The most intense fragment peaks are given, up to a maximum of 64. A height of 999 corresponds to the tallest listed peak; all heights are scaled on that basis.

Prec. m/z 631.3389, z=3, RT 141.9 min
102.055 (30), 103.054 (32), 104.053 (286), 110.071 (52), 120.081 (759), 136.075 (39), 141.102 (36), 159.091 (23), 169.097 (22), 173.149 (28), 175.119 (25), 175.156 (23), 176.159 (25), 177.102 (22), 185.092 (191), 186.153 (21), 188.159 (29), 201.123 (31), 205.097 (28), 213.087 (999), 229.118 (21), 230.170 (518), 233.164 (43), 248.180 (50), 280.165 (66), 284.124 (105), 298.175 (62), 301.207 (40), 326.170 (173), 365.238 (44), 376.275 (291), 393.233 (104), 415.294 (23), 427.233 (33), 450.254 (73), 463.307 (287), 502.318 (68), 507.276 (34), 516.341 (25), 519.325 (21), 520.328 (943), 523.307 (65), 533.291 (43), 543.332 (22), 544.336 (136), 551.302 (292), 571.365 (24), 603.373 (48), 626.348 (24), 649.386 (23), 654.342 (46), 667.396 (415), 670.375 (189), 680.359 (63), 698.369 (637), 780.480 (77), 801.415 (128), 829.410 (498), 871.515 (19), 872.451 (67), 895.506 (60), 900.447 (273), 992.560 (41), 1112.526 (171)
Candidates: {"(tmt)-YGTFMAPDLFGSK(tmt)": "99%"}
Formula: C83[13C]8H136N16[15N]2O23S; Calculated monoisotopic mass: 1890.9956 Da; Explained intensity: 89%; Bonds covered: 12 of 12; Source protein: Cytosolic phospholipase A2 (Pla2g4a, P47713); Location: 359-371; Precursor neutral mass: 1890.995 Da
Identified fragments: 104.053 Imm-M, 120.081 Imm-F, 136.075 Imm-Y, 141.102 int(AP-CO), 169.097 int(AP), 177.102 int(FG-CO), 185.092 int(PD-CO), 201.123 int(DL-CO), 205.097 int(FG), 213.087 int(PD), 229.118 int(DL), 230.170 whole tag, 284.124 int(APD), 326.170 int(PDL), 365.238 a1+, 376.275 y1+, 393.233 b1+, 450.254 b2+, 463.307 y2+, 502.318 y3-H2O+, 520.328 y3+, 523.307 a3+, 533.291 b3-H2O+, 551.302 b3+, 649.386 y4-H2O+, 667.396 y4+, 670.375 a4+, 680.359 b4-H2O+, 698.369 b4+, 780.480 y5+, 801.415 a5+, 829.410 b5+, 872.451 a6+, 895.506 y6+, 900.447 b6+, 992.560 y7+, 1112.526 b8+

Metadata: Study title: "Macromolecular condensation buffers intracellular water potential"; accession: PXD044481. Source species: Mus musculus. Primary mouse lung fibroblasts were adapted for two weeks to different temperatures and medium osmolarities to study proteome and phosphoproteome adaptation to changes in water potential. Ten samples (five conditions in duplicate) were TMT-labelled, pooled and fractionated. The sample: material: primary lung fibroblasts; tmt channels: control, hypoosmotic, hyperosmotic, low temperature, high temperature (duplicates) mixed in one run. Proteins were digested with trypsin. Precursors were fragmented using HCD; instrument: Q Exactive.